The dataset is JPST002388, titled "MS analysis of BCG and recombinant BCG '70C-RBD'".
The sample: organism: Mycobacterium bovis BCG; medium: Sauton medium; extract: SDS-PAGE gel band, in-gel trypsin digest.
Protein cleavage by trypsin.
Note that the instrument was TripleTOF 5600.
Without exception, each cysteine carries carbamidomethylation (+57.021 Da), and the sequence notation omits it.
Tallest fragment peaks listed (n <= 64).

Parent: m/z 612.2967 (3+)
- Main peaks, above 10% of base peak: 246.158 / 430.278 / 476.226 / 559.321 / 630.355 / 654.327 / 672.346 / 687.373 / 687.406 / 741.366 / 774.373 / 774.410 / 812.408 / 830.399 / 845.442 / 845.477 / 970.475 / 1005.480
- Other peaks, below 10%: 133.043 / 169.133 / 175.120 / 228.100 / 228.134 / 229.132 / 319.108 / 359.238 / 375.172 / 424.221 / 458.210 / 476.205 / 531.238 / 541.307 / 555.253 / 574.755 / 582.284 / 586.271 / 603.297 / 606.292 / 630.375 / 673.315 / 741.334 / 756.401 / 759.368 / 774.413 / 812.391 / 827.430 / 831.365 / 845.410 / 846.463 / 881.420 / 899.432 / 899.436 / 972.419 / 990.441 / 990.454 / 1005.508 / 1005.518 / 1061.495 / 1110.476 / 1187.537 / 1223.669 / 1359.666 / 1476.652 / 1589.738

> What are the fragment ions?
175.120 -> y1 | 246.158 -> y2 | 359.238 -> y3 | 430.278 -> y4 | 559.321 -> y5 | 630.355 -> y6 | 687.373 -> y7 | 774.410 -> y8 | 845.442 -> y9 | 1005.480 -> y10 | 582.284 -> y12++ | 1359.666 -> y14 | 228.134 -> b3 | 375.172 -> b4 | 476.226 -> b5 | 672.346 -> b7 | 759.368 -> b8 | 830.399 -> b9 | 990.441 -> b10 | 1061.495 -> b11 | 1476.652 -> b16 | 1589.738 -> b17 | 229.132 -> y2-NH3 | 541.307 -> y5-H2O | 756.401 -> y8-H2O | 827.430 -> y9-H2O | 845.410 -> y17-NH3++ | 458.210 -> b5-H2O | 555.253 -> b6-H2O | 654.327 -> b7-H2O | 741.366 -> b8-H2O | 812.391 -> b9-H2O | 972.419 -> b10-H2O | 1187.537 -> b13-H2O | 606.292 -> precursor-H2O+++ | 319.108 -> internal SAC | 133.043 -> imm(C(cam))

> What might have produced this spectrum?
AGVM(+15.99)TPVSACASGAEAIAR - 99%

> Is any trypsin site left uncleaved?
Count: 0.